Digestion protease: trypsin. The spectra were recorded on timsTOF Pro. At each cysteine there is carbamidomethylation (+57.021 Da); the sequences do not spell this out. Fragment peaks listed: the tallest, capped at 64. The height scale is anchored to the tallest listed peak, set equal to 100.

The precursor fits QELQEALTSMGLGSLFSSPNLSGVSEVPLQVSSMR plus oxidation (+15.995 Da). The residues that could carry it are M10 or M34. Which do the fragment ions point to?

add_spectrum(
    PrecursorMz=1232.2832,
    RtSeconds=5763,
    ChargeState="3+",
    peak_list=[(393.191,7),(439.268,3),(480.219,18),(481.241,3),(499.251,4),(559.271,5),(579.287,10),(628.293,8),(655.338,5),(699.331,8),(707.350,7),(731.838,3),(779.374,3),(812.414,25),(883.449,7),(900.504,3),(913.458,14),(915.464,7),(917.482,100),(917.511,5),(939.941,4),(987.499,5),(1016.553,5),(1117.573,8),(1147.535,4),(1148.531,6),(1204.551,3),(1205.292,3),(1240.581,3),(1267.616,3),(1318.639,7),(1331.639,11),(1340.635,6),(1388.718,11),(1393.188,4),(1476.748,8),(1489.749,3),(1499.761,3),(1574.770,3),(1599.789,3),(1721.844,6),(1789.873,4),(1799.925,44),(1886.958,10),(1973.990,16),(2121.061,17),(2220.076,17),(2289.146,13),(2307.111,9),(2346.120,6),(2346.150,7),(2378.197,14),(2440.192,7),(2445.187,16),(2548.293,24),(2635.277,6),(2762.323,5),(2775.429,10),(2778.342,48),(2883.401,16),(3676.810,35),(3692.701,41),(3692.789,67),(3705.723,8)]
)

The observation of y8+ at 917.482, y17+ at 1799.925 and b27+ at 2778.342 is consistent with M10 and inconsistent with M34. The site of modification is M10; the peptide is QELQEALTSM(+15.99)GLGSLFSSPNLSGVSEVPLQVSSMR.

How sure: 99%
Explained peaks: y8+ (917.482), b27+ (2778.342), y17+ (1799.925), b7+ (812.414), y25+ (2548.293), y4+ (480.219), y20+ (2121.061), b21+ (2220.076), y28+ (2883.401), b24-H2O+ (2445.187), y19+ (1973.990), y23+ (2378.197), b8+ (913.458), y13+ (1388.718), y5+ (579.287), y18+ (1886.958), b22+ (2307.111), b6+ (699.331), b5+ (628.293), y21++ (1117.573), y3+ (393.191), y6+ (707.350), b16+ (1721.844), b23-H2O+ (2346.120), y9+ (1016.553), y19++ (987.499), b4+ (499.251), b10+ (1147.535), y29-H2O++ (1489.749), b4-H2O+ (481.241), b11+ (1204.551), b15+ (1574.770)